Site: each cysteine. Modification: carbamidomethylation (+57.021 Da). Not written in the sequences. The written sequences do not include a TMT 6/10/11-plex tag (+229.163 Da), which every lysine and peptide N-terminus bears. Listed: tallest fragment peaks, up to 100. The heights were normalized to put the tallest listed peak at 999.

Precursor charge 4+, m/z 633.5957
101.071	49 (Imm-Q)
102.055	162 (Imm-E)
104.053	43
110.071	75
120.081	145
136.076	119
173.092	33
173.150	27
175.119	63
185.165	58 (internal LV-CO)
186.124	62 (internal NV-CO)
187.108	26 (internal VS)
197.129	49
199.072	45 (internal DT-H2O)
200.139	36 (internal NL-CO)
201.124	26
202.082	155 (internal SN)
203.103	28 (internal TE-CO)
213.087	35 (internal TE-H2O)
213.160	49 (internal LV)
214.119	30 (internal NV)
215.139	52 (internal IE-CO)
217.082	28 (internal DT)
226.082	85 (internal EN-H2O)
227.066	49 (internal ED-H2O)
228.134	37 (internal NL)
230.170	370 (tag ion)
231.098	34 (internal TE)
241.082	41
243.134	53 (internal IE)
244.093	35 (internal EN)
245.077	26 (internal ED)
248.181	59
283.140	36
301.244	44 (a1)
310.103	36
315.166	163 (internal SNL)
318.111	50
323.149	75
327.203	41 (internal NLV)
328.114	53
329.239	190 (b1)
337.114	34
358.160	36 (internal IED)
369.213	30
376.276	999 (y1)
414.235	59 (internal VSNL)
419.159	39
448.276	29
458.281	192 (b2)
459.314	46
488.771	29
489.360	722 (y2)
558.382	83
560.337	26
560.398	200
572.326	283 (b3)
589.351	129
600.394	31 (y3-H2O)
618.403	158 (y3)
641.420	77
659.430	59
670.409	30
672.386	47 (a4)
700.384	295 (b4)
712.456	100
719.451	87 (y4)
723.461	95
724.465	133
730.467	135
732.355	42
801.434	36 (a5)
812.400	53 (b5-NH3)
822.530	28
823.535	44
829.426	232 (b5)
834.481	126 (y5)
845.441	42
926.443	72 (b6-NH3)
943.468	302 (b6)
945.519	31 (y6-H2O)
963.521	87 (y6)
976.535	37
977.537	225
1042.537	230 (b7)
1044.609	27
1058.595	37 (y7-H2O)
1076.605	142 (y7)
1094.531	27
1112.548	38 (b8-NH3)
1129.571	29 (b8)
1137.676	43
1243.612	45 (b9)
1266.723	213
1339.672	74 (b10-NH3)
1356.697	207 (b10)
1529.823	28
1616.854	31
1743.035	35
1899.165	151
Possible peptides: {"VENQENVSNLVIEDTELK": "99%"}
Molecular formula: C103[13C]8H185N25[15N]2O39
Precursor mass error: +0.2 ppm
Explained intensity: 67%
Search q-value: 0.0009
Protein match: Adenylyl cyclase-associated protein 1 (CAP1, Q01518)
Protein positions: 331-348
Taxon: Homo sapiens
Order not fixed by the main ion series: none

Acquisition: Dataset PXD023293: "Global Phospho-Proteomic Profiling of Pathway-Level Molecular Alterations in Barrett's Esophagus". Source species: Homo sapiens. Recorded for this sample: material: esophageal biopsy; multiplexed: Barrett's esophagus, paired adjacent normal and non-Barrett's control biopsies. The peptides come from proteins digested with trypsin. Note that the instrument was Q Exactive HF-X. Note that fragments of known charge are reported as if singly charged.